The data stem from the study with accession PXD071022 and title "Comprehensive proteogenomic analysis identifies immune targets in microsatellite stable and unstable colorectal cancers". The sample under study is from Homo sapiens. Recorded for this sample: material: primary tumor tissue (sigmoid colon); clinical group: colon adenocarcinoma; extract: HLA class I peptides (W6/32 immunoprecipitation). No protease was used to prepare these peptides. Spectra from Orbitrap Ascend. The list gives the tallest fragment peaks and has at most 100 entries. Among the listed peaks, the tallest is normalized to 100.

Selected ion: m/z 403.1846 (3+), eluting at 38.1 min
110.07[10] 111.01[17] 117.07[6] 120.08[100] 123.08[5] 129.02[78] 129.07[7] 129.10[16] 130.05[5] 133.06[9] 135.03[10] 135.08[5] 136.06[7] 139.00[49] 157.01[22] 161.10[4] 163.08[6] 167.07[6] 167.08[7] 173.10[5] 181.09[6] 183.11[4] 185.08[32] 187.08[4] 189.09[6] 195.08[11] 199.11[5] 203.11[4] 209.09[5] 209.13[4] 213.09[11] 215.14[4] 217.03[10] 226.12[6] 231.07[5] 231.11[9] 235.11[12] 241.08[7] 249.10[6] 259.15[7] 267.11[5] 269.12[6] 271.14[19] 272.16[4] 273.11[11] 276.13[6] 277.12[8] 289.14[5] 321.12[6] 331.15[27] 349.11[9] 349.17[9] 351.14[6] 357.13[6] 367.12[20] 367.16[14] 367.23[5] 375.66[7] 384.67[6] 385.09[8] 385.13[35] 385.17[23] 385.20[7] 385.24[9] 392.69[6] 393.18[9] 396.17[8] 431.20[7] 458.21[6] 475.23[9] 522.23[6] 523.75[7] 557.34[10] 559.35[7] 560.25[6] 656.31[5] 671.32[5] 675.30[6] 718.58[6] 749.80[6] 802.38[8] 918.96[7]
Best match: EEFNKEHQF
Conf.: very high
PTMs: none; Formula: C54H74N14O18; Matched intensity: 20%; Cleavages seen: 4 of 8; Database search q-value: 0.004; From protein: Centrosomal protein of 192 kDa (CEP192, Q8TEP8); Location: 523-531; Organism: Homo sapiens; Order not fixed by the main ion series: N4-K5, H7-F9
Annotated peaks: 110.07 is H immonium, 120.08 is F immonium, 241.08 is b2-H2O, 276.13 is y2-H2O, 277.12 is y2-NH3, 392.69 is y6-H2O++, 393.18 is y6-NH3++, 431.20 is y3, 475.23 is y7++, 560.25 is y4, 671.32 is y5-NH3, 802.38 is y6